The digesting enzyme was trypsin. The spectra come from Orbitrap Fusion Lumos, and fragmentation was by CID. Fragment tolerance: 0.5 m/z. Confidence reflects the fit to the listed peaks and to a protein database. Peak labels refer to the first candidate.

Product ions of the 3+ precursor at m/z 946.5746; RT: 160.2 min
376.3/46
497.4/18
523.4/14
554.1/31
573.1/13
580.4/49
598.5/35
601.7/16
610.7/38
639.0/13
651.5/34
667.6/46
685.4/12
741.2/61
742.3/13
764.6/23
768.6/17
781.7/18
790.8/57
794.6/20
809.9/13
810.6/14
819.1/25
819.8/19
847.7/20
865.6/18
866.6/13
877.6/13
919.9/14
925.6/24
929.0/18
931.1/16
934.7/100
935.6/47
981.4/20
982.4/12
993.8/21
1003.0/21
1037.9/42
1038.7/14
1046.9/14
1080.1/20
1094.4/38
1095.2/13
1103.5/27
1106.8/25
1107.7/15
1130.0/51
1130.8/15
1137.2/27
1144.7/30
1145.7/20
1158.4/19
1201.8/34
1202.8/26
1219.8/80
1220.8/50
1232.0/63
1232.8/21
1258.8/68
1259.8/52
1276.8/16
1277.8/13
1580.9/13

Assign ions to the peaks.
- 376.3: y1 +K[+229.1629]
- 523.4: y2 +F
- 580.4: y3 +G
- 651.5: y4 +A
- 764.6: y5 +L
- 877.6: y6 +L
- 934.7: y7 +G
- 1144.7: y9 +PI
- 573.1: y9^2
- 1201.8: y10 +G
- 1258.8: y11 +G
- 598.5: b4
- 794.6: b6 +PV
- 865.6: b7 +A
- 993.8: b9 +GA
- 497.4: b9^2
- 1106.8: b10 +L
- 554.1: b10^2
- 1219.8: b11 +I
- 1276.8: b12 +G
- 639.0: b12^2
- 667.6: b13^2 +G
- 741.2: b14^2 +M[+15.9949]
- 790.8: b15^2 +V
- 819.1: b16^2 +G
- 981.4: b20^2
- 1037.9: b21^2 +L
- 1094.4: b22^2 +L
- 1130.0: b23^2 +A
- 1158.4: b24^2 +G
- 1232.0: b25^2 +F
- 781.7: y14^2 or b15-18^2
- 809.9: y15^2 or b16-18^2
- 847.7: b17^2 or b7-18
- 935.6: y7+i
- 1107.7: b10+i
- 1145.7: y9+i
- 1202.8: y10+i
- 1220.8: b11+i
- 1259.8: y11+i
- 1277.8: b12+i

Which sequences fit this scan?
[+229.1629]-LAALPVAGALIGGM[+15.9949]VGGPIGLLAGFK[+229.1629] [firm]

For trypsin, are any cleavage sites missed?
Missed cleavages: none.

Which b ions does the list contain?
b4, b6, b7, b9, b10, b11, b12, b13, b14, b15, b16, b20, b21, b22, b23, b24 and b25.

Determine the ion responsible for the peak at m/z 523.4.
m/z: 523.4 | Ion: y2 | Description: the last 2 residues (FK), charge 1+

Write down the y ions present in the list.
y1, y2, y3, y4, y5, y6, y7, y9, y10 and y11.